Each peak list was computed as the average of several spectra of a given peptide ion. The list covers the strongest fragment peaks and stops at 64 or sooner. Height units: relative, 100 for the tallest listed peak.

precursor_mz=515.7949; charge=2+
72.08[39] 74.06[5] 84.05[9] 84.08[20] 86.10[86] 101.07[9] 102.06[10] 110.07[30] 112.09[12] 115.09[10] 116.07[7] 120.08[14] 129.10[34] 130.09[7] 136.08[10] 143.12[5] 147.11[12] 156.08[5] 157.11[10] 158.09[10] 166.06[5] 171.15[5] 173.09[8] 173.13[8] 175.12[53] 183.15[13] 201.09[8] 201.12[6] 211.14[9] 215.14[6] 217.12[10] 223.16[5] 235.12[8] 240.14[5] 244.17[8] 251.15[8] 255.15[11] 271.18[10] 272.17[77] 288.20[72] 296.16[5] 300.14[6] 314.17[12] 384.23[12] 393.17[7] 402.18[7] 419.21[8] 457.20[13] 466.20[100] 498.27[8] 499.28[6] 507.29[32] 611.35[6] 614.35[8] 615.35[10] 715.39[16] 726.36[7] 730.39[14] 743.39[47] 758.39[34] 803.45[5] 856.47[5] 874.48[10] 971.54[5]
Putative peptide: RAAIMAEIR (confidence 0.99)
Formula: C43H79N15O12S
Cleavages seen: 5 of 8
From protein: Elongation factor P--(R)-beta-lysine ligase (epmA, P0A8N7)
What each peak is:
ion	m/z
E-18 immonium	84.05
L/I immonium	86.10
E immonium	102.06
R-17 immonium	112.09
y1-18	157.11
y1-17	158.09
y1	175.12
y2-17	271.18
y2	288.20
internal AEI-18	296.16
internal AEI	314.17
precursor-17(2+)	507.29
b6	614.35
a7	715.39
b7-17	726.36
b7	743.39
y7	803.45
b8	856.47
y8	874.48

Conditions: The sample under study is from Escherichia coli. Fragmented by HCD.